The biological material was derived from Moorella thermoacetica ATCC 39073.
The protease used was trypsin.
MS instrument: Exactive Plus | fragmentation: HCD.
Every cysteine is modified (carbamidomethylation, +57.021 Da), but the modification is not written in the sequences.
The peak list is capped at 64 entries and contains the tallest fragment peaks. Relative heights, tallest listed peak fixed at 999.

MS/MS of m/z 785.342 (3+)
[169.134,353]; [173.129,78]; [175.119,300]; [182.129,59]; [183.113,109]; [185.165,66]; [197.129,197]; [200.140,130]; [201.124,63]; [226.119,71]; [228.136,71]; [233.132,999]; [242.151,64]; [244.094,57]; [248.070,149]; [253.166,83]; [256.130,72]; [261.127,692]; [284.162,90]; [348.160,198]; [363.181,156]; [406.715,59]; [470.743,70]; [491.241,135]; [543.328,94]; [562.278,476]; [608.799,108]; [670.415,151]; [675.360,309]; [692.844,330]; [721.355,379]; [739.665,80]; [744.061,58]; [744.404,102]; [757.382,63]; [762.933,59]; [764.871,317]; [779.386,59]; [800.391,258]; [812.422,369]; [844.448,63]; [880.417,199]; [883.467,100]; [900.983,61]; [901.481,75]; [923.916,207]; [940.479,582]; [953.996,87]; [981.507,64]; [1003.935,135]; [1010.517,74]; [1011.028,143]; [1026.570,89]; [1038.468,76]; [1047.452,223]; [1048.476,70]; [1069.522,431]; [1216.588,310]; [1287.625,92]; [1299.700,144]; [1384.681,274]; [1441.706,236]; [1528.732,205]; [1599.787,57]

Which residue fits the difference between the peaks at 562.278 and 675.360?
Observed 113.082, residue mass 113.084, matched to leucine or isoleucine (L/I).

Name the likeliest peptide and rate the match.
M[Oxidation]LSCSCASGPAFEGAHIAQGMR
Conf.: almost certain

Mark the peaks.
int. LS-CO = 173.129, y1 = 175.119, int. LS-H2O = 183.113, b2-CH4SO = 197.129, int. LS = 201.124, int. GPA = 226.119, a2 = 233.132, int. SC = 248.070, b2 = 261.127, b3-CH4SO = 284.162, b3 = 348.160, y3 = 363.181, y7^2 = 406.715, y9^2 = 470.743, y4 = 491.241, y5 = 562.278, y11^2 = 608.799, y6 = 675.360, y13^2 = 692.844, y14^2 = 721.355, y15^2 = 764.871, y16^2 = 800.391, y7 = 812.422, y18^2 = 923.916, y9 = 940.479, y19^2 = 1003.935, y20^2 = 1047.452, y10 = 1069.522, y11 = 1216.588, y12 = 1287.625, y13 = 1384.681, y14 = 1441.706, y15 = 1528.732

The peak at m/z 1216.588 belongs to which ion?
The peak at m/z 1216.588 belongs to y11, i.e. the last 11 residues (FEGAHIAQGMR), charge 1+.

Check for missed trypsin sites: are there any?
There are none.